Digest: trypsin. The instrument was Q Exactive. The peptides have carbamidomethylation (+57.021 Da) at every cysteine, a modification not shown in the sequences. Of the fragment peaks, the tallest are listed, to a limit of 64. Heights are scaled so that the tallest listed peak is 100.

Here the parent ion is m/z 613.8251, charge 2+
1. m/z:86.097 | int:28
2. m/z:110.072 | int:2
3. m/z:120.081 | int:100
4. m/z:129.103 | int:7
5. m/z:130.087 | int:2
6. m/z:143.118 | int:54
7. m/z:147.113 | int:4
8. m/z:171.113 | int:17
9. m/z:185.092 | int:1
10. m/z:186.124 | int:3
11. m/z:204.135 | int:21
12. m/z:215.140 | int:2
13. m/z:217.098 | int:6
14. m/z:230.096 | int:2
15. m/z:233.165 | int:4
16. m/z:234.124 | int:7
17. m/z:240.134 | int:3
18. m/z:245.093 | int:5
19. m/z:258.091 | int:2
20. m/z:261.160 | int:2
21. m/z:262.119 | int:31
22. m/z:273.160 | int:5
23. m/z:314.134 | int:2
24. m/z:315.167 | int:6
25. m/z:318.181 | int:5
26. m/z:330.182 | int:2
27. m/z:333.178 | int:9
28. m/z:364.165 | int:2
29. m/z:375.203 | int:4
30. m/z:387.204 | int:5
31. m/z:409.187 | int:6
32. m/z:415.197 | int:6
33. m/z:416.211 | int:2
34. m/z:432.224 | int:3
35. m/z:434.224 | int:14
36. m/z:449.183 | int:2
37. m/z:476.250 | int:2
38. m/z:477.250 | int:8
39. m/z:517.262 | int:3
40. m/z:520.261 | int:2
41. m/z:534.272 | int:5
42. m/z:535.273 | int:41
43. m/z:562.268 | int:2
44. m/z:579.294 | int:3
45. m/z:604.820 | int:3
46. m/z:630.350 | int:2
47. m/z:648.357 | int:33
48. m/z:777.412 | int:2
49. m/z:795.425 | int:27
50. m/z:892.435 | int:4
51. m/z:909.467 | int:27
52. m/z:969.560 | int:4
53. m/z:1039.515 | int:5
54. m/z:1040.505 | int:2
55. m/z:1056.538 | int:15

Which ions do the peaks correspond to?
imm(F) 120.081
a2 143.118
y5 535.273
y6 648.357
int FN 262.119
imm(L/I) 86.097
y7 795.425
y8 909.467
y2 204.135
b2 171.113
y9 1056.538
y4 434.224
y3 333.178
int FN-CO 234.124
y1-H2O 129.103
int FNF 409.187
y3-H2O 315.167
b4-NH3 415.197
b3 318.181
y9-NH3 1039.515
y8-NH3 892.435
int LF-CO 233.165
y1 147.113
int LFN 375.203
y2-H2O 186.124
b5 579.294
y5-H2O 517.262
b4 432.224
precursor-H2O++ 604.820
int LF 261.160
b5-NH3 562.268
y1-NH3 130.087
y7-H2O 777.412
y9-NH3 M+1 1040.505
int IT 215.140
y6-H2O 630.350
int NFIT 476.250
y4-H2O 416.211
y9-NH3++ 520.261

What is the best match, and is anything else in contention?
GLFNFITTEGK 99%

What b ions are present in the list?
b2, b3, b4 and b5.

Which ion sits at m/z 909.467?
Identity of m/z 909.467: y8 - the last 8 residues (NFITTEGK), charge 1+.